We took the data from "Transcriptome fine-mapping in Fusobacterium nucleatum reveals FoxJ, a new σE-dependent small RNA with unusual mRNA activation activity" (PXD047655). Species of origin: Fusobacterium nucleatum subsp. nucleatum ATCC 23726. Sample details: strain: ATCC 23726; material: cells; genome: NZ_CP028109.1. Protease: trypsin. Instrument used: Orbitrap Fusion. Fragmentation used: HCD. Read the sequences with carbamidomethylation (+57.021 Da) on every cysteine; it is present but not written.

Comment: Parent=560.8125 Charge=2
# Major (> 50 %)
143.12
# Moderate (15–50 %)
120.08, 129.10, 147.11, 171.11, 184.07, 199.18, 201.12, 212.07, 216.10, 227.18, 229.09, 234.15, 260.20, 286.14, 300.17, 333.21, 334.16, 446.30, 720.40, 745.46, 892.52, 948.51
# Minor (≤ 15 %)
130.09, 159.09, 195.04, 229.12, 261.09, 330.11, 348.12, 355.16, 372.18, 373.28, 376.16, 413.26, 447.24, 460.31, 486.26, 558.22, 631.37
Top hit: NNFWLLVSK (confidence 99%)
Mods: none
Mass error: +2.5 ppm
Bonds covered: 6 of 8
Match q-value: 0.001
Protein: Outer membrane autotransporter barrel domain protein (HMPREF0397_2102, D5RFW7)
Taxon: Fusobacterium nucleatum
Order taken from the database: W4-L5
Peak identities: y2+ = 234.15, y1+ = 147.11, b2+ = 229.09, y1-H2O+ = 129.10, y3+ = 333.21, y4+ = 446.30, imm F = 120.08, b2-NH3+ = 212.07, y6+ = 745.46, imm W = 159.09, y1-NH3+ = 130.09, internal-WLL = 413.26, internal-FWL = 447.24, b3+ = 376.16
Probable co-eluting peptide: AVDIMESLLK, 2+, precursor 559.81. Ions: b2+ = 171.11, y2+ = 260.20, b3+ = 286.14, y3+ = 373.28, y4+ = 460.31, y6+ = 720.40, y8+ = 948.51